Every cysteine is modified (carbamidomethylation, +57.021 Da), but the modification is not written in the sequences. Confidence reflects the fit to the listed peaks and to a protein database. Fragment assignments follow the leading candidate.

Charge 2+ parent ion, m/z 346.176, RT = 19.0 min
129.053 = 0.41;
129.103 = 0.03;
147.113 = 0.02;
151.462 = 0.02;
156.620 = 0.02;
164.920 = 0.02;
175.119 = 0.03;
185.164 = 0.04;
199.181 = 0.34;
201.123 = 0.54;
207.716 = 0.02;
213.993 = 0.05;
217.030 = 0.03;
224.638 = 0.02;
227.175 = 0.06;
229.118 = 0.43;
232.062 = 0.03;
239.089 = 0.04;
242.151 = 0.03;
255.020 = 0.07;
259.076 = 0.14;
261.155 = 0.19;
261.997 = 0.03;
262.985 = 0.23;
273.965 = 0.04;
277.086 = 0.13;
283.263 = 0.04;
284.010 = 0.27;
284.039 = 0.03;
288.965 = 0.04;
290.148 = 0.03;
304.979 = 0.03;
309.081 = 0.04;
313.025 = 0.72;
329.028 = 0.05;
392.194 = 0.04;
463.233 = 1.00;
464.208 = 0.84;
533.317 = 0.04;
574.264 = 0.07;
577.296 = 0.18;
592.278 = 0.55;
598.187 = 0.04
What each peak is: y1 (147.113) | y2 (261.155) | y3 (392.194) | y4 (463.233) | y5 (592.278) | b2 (229.118) | y1-18 (129.103) | y5-18 (574.264) | a2 (201.123)
Peptide matches:
1. VEAMNK (prob. 98%)
Mods: none
Theoretical neutral mass: 690.3371 Da
Protein's organism: Homo sapiens
Measured neutral mass: 690.337 Da
Order taken from the database: none

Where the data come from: Organism of origin: Homo sapiens. The proteins were cleaved with trypsin. Peptide fragmentation: HCD.